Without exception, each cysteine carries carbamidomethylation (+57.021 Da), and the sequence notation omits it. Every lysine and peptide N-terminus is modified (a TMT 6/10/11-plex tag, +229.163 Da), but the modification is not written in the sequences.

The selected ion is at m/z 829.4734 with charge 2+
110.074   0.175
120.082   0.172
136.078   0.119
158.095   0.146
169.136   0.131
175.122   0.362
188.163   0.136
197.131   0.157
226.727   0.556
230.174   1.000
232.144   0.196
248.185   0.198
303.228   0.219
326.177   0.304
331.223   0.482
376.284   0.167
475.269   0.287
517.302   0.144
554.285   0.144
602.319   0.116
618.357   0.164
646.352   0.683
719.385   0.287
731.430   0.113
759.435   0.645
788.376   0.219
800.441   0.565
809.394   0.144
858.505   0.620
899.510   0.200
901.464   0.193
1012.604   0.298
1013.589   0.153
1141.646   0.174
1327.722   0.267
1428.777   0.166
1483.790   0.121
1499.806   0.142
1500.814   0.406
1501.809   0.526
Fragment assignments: 158.10 y1-NH3, 169.14 internal VP-CO, 175.12 y1, 197.13 internal VP, 230.17 cleaved tag, 232.14 y2, 303.23 a1, 326.18 internal PVE, 331.22 b1, 475.27 y5, 517.30 b2, 618.36 a3, 646.35 b3, 759.44 b4, 800.44 y8, 858.51 b5, 899.51 y9, 1012.60 y10, 1141.65 y11, 1327.72 y12
ID: TWEIVPVEVSGGR, 99%
Elemental formula: C72[13C]4H121N18[15N]O22; Monoisotopic mass: 1656.9038 Da; Observed mass: 1656.932 Da; Termini: one end was not made by the enzyme

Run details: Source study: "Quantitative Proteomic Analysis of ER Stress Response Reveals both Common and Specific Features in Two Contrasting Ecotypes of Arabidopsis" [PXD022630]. Organism of origin: Arabidopsis thaliana. The sample: material: whole seedlings. Protease: trypsin. How were the spectra acquired? On Q Exactive, using HCD.